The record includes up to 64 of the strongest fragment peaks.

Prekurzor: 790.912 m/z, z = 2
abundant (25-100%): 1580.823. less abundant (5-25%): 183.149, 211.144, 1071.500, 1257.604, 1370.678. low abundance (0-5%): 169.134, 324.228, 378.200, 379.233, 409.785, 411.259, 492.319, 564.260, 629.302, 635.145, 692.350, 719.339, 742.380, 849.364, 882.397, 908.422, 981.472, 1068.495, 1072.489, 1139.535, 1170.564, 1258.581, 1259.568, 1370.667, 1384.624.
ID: PLISVYSEKGESSGK
Conf.: high, 90%
Measured neutral mass: 1579.809 Da | Order taken from the database: S7-E8, G10-E11, S12-K15
Matched peaks: 183.149 is a2 | 211.144 is b2 | 324.228 is b3 | 378.200 is y4 | 411.259 is b4 | 492.319 is b5-H2O | 564.260 is y6 | 629.302 is y12 2+ | 692.350 is y7 | 742.380 is y14 2+ | 908.422 is y9 | 1071.500 is y10 | 1170.564 is y11 | 1257.604 is y12 | 1370.678 is y13 | 1580.823 is parent

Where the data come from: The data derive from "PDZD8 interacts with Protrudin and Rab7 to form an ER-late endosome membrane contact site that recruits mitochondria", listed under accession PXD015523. Taxonomy: Homo sapiens. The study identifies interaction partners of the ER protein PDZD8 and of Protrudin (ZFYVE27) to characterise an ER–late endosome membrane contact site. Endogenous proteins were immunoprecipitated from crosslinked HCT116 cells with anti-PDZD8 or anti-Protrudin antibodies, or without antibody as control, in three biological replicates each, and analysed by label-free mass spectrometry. Sample conditions: strain: HCT116; material: cells; treatment: DSP crosslinking; extract: immunoprecipitation, on-bead tryptic digest. Digestion was done with trypsin. The instrument was Q Exactive Plus. These are deconvoluted peaks, so an ion of higher charge, the precursor included, can appear at its 1+ m/z.